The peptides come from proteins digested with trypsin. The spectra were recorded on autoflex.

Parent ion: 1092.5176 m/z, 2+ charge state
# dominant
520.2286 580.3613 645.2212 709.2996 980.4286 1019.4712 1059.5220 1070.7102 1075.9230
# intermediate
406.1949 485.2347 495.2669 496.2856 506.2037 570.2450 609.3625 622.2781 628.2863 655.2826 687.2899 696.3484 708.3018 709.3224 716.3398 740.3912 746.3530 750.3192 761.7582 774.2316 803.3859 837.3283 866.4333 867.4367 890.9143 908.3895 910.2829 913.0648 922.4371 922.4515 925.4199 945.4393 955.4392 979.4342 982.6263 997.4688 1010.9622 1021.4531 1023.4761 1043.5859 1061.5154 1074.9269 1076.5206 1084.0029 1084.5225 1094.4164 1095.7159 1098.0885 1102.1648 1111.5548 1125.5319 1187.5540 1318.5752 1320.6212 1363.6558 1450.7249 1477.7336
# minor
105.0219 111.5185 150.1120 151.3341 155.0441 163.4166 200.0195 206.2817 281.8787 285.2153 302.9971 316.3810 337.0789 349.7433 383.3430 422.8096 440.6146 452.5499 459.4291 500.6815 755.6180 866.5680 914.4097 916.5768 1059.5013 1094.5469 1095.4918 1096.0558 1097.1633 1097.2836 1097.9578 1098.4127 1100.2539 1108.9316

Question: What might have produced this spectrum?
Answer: LLMHLEEMQHTISTDEEK - 0.99

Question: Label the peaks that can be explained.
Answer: 495.2669 [b4] | 520.2286 [y4] | 708.3018 [y6] | 803.3859 [y7-H2O] | 866.4333 [b7] | 922.4371 [y8] | 979.4342 [y16^2+] | 997.4688 [b8] | 1010.9622 [b17-NH3^2+] | 1019.4712 [b17^2+] | 1059.5013 [y9] | 1084.0029 [prec-NH3^2+] | 1125.5319 [b9] | 1187.5540 [y10] | 1318.5752 [y11] | 1363.6558 [b11]

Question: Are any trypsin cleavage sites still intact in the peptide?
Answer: Zero.